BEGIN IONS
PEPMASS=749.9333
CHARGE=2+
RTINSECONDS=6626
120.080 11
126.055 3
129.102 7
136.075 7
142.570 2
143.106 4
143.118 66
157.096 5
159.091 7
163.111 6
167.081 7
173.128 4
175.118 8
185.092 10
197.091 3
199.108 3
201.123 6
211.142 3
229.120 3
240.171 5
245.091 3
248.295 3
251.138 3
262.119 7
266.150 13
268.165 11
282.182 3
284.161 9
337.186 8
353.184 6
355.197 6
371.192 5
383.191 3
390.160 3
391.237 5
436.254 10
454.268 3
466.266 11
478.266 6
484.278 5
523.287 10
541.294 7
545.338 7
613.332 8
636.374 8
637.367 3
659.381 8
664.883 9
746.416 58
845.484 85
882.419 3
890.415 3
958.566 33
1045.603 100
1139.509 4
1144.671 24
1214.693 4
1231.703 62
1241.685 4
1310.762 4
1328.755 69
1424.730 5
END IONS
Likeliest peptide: [Carbamidomethyl]-LPSVSIVSNGSLIR 80%
Observed mass: 1497.852 Da
Peak identities: y1 = 175.118 | y5 = 545.338 | y6 = 659.381 | y7 = 746.416 | y8 = 845.484 | y9 = 958.566 | y10 = 1045.603 | y11 = 1144.671 | y12 = 1231.703 | y13 = 1328.755 | y13²⁺ = 664.883 | b2 = 268.165 | b3 = 355.197 | b4 = 454.268 | b5 = 541.294 | y12-NH3 = 1214.693 | y13-H2O = 1310.762 | b3-H2O = 337.186 | b4-H2O = 436.254 | b5-H2O = 523.287 | b6-H2O = 636.374 | a1 = 143.118 | a2 = 240.171 | internal PS-CO = 157.096 | internal PS-H2O = 167.081 | internal SI-CO = 173.128 | internal PS = 185.092 | internal SI = 201.123 | internal PSV-H2O = 266.150 | internal PSV = 284.161 | internal PSVS = 371.192 | internal PSVSI = 484.278

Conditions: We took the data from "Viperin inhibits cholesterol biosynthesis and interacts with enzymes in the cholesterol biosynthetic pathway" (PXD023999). The sample analysed here came from Homo sapiens. Proteins were proteolysed with trypsin. MS/MS on Orbitrap Fusion, fragmentation by HCD.